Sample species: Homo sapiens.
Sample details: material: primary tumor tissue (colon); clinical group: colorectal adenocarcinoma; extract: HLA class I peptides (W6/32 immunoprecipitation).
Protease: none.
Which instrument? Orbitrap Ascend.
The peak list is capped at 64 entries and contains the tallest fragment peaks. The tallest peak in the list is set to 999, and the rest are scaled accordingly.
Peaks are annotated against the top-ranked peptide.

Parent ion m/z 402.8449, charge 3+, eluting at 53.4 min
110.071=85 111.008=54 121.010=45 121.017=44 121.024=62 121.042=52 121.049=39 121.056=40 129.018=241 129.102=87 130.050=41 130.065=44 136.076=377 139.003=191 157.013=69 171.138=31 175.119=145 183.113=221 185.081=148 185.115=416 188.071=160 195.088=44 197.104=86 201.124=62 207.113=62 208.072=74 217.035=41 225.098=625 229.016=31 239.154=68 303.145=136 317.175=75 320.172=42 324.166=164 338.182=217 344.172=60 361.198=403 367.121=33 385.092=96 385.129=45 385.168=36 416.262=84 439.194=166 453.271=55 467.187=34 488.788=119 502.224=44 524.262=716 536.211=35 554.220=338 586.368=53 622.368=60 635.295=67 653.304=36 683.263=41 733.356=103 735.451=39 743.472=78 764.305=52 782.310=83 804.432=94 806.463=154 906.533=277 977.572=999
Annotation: y2 +RW at 361.20 | y3 +Y at 524.26 | y4 +E at 653.30 | b2 +SH at 225.10 | b3 +V at 324.17 | b4 +D at 439.19 | b5 +D at 554.22 | b6 +E at 683.26 | y2-17 at 344.17 | y4-18 at 635.30 | b5-18 at 536.21 | a2 at 197.10 | internal HVDD at 467.19 | imm(H) at 110.07 | imm(Y) at 136.08
Best candidate: SHVDDEYRW
Chance of being right: 99%
Monoisotopic mass: 1205.5102 Da
Share of listed intensity explained: 37%
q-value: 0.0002